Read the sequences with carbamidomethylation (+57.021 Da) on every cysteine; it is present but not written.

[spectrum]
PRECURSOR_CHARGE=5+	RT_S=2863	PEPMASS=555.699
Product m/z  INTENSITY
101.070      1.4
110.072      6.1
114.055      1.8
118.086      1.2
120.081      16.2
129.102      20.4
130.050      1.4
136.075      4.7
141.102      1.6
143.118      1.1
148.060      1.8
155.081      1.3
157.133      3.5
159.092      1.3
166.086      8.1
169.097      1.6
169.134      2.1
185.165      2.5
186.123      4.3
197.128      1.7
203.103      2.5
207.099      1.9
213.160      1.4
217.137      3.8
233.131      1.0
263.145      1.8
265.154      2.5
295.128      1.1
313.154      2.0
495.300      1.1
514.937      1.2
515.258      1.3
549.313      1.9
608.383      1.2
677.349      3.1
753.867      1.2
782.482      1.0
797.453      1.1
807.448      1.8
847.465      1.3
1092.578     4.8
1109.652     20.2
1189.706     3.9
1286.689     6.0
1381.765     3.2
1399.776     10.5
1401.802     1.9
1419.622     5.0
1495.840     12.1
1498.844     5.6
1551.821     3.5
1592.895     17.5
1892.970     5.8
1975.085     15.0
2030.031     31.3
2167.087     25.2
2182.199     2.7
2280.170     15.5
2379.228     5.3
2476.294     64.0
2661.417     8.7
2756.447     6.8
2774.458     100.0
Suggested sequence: [Acetyl]-AGKPVLHHFNARGRMECIRWLLA
Match confidence: high, 90%
PTMs: acetylation on the N-terminus | Chemical formula: C124H196N40O29S2 | Calculated mass: 2773.4533 Da | Matched intensity: 58% | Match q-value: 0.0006 | Order not shown by the fragments: G2-K3, F9-A23
Marked peaks: 110.072 is imm. H, 114.055 is b1, 120.081 is imm. F, 159.092 is imm. W, 495.300 is b5, 608.383 is b6, 677.349 is y16(3+), 1892.970 is y15, 2030.031 is y16, 2167.087 is y17, 2280.170 is y18, 2379.228 is y19, 2476.294 is y20, 2661.417 is y22, 2774.458 is precursor

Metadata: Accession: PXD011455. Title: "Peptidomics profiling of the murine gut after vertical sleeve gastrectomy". Sampled organism(s): Mus musculus. The sample: extract: 80% acetonitrile supernatant, HLB solid phase extraction, reduced and alkylated peptides. A protease was not used on the sample before the peptides were measured. Mass spectrometer used: Q Exactive.